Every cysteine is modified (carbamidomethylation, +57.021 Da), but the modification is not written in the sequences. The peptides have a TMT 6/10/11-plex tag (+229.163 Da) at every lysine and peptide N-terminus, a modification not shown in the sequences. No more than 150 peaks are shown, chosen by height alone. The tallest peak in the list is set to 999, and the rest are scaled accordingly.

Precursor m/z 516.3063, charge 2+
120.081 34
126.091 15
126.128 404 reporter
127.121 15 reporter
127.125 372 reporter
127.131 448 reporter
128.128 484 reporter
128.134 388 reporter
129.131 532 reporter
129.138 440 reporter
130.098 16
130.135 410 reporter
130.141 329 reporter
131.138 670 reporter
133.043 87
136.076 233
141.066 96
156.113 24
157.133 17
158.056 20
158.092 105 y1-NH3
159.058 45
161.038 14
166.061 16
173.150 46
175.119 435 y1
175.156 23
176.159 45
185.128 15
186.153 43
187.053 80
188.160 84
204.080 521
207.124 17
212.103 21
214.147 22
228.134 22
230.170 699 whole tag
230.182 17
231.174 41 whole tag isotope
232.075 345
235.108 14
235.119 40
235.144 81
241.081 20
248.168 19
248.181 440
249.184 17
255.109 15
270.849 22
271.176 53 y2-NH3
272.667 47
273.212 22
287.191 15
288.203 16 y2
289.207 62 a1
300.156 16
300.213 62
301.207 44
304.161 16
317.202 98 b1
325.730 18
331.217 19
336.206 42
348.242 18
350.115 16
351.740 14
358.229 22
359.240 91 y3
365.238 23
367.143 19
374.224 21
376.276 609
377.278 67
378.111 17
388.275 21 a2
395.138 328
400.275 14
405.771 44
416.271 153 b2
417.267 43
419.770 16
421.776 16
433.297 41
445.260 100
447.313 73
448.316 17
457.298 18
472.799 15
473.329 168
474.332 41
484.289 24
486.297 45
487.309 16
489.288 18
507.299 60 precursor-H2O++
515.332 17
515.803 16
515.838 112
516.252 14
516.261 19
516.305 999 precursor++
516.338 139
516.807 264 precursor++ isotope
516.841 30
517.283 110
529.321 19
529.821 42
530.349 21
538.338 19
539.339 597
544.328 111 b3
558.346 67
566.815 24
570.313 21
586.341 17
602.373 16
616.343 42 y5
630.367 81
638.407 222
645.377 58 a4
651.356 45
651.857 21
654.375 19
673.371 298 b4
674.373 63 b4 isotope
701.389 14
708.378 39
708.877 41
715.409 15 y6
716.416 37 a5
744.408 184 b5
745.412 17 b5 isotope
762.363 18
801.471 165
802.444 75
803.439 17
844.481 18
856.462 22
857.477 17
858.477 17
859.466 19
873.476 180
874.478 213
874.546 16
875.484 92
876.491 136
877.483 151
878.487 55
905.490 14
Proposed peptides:
  SVQEALR (95%)
Modifications: only the fixed ones
Theoretical neutral mass: 1030.5974 Da
Mass error: +0.6 ppm
Share of listed intensity explained: 52%
Backbone bonds with an ion: 6 of 6
Protein match: Ketohexokinase (KHK, P50053)
Residues: 273-279
Protein's organism: Homo sapiens

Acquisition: Organism of origin: Homo sapiens. Conditions of this sample: material: lung tissue; clinical group: never-smoker lung adenocarcinoma without EGFR or ALK alteration; extract: tryptic peptides, high-pH reversed-phase fraction, global proteome; fraction: 8. The protein sample was treated with trypsin for digestion. The measurements used Q Exactive as the mass spectrometer and HCD for fragmentation.